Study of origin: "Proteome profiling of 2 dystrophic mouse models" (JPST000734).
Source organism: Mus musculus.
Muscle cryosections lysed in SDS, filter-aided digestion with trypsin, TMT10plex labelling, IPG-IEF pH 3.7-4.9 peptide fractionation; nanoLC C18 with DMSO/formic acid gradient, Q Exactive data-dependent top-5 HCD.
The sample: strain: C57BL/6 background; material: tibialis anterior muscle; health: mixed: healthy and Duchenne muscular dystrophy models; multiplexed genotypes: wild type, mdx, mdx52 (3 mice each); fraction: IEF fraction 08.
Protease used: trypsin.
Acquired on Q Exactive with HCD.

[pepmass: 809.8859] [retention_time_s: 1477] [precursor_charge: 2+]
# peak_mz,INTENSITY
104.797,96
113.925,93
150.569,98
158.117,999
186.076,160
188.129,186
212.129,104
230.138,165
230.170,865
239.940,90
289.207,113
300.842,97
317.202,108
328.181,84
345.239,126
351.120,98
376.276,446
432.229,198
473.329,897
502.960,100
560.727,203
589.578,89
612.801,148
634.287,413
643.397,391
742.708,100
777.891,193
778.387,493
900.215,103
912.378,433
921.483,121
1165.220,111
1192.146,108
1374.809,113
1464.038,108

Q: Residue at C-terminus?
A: K, lysine.

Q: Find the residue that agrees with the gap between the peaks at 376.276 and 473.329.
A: The difference is 97.053, which corresponds to proline (P), residue mass 97.053.

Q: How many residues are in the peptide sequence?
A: It contains 10 residues.

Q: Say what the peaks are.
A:
| m/z | ion |
|---|---|
| 376.28 | y1 +K[TMT6plex] |
| 473.33 | y2 +P |
| 317.20 | b1 +[TMT6plex]-S |
| 432.23 | b2 +D |
| 634.29 | b4 +SD |
| 912.38 | b6 +YD |
| 643.40 | y4-CH4SO |
| 921.48 | y6-CH4SO |
| 289.21 | a1 |
| 777.89 | prec-CH4SO(2+) |
| 230.17 | cleaved tag |

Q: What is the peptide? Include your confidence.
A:
1. [TMT6plex]-SDSDYDM[Oxidation]SPK[TMT6plex] (0.99)